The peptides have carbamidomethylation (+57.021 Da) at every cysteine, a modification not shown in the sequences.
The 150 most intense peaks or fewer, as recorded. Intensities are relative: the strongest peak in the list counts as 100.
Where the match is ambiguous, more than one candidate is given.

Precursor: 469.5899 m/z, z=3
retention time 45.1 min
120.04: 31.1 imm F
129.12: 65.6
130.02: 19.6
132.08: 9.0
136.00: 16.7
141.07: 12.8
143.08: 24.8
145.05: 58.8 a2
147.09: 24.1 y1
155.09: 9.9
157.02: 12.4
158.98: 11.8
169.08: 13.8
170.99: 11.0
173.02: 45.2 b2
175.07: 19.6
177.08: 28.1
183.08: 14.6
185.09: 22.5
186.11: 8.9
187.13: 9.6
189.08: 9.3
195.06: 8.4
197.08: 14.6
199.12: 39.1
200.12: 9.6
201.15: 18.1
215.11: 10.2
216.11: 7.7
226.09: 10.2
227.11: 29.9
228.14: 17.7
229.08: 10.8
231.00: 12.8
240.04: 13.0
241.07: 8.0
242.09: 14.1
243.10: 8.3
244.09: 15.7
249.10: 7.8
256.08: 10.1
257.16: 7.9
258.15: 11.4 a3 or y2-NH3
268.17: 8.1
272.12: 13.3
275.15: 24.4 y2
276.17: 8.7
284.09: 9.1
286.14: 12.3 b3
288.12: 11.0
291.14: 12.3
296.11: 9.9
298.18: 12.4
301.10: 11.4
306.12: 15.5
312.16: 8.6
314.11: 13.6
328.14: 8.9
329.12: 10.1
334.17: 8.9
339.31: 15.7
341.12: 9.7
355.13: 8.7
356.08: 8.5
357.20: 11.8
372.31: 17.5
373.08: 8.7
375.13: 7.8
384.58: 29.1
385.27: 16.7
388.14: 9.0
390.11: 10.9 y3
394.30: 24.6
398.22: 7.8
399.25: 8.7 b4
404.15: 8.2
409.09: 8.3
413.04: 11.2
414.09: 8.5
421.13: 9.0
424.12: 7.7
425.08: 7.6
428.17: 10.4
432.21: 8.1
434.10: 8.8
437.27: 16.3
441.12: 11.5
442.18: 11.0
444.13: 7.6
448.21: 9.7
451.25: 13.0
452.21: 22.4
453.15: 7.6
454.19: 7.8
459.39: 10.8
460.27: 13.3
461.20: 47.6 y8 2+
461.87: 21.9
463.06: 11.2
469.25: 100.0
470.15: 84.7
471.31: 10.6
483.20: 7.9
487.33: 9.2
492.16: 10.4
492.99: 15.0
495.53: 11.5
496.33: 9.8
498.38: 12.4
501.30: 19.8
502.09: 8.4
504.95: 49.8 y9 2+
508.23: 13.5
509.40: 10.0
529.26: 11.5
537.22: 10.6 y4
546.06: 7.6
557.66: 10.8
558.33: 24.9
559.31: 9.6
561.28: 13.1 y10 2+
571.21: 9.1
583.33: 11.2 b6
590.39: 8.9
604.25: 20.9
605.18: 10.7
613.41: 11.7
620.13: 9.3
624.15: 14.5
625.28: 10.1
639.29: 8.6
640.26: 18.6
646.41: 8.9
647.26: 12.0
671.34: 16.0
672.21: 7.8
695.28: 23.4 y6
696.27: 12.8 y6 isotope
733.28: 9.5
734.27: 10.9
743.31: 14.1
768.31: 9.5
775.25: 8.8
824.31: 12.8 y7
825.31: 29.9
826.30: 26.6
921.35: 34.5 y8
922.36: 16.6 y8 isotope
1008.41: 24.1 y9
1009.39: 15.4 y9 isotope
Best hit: TALLSPEASFDKK (confident)
Chemical formula: C63H103N15O21 | Theoretical neutral mass: 1405.7453 Da | Bonds covered: 10 of 12 | Protein: NADH dehydrogenase [ubiquinone] 1 alpha subcomplex subunit 4 (A0A913YA90) | Position in protein: 33-45 | Taxon: Exaiptasia diaphana

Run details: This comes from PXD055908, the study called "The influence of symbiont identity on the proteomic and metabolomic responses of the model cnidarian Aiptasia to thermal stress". Source species: Exaiptasia diaphana. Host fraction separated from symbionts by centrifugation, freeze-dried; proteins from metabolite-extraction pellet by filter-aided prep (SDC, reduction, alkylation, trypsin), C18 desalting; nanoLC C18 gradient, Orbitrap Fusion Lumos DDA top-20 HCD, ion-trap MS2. Recorded for this sample: material: host tissue fraction (symbionts removed). Enzyme used for proteolysis: trypsin. Precursors were fragmented using HCD; instrument: Orbitrap Fusion Lumos. The fragment scans are low resolution (about ±0.5 m/z).